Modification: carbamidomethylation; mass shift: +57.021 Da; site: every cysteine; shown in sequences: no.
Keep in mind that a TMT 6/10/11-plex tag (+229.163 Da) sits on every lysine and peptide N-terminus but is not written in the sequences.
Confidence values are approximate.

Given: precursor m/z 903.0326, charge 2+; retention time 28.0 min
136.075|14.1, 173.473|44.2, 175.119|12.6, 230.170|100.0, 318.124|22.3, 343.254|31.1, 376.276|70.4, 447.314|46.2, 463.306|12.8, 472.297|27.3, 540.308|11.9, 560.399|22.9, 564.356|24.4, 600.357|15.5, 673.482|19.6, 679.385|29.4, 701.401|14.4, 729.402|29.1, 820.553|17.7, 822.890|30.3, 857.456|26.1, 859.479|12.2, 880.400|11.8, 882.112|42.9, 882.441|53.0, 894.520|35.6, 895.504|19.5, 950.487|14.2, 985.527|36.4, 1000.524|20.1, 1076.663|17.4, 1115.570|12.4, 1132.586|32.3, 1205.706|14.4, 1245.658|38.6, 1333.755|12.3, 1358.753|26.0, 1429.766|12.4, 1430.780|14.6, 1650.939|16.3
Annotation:
230.170	whole tag
343.254	b1
376.276	y1
447.314	y2
472.297	b2
560.399	y3
600.357	b3
673.482	y4
701.401	a4
729.402	b4
820.553	y5
857.456	b5
894.520	precursor-NH3++
985.527	b6
1076.663	y7
1115.570	b7-NH3
1132.586	b7
1205.706	y8
1245.658	b8
1333.755	y9
1358.753	b9
1429.766	b10
1430.780	b10 13C
What it could be:
  LEQEQQFLIAK (0.99)
Modifications: only the fixed ones | Formula: C77[13C]8H139N17[15N]2O23 | Precursor mass error: +0.3 ppm | Intensity explained: 63% | Cleavages seen: 10 of 10 | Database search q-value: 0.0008 | Protein match: ATP synthase delta chain, chloroplastic (ATPD, Q42687) | Taxon: Chlamydomonas reinhardtii

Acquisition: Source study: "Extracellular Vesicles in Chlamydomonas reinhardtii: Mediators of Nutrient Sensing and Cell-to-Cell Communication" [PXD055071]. The sample derives from Chlamydomonas reinhardtii. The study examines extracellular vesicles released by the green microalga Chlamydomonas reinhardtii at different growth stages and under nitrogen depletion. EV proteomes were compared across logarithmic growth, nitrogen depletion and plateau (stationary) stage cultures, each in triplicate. Experimental condition: material: extracellular vesicles from culture medium. Enzyme used for proteolysis: trypsin. Setup: Orbitrap Fusion, HCD.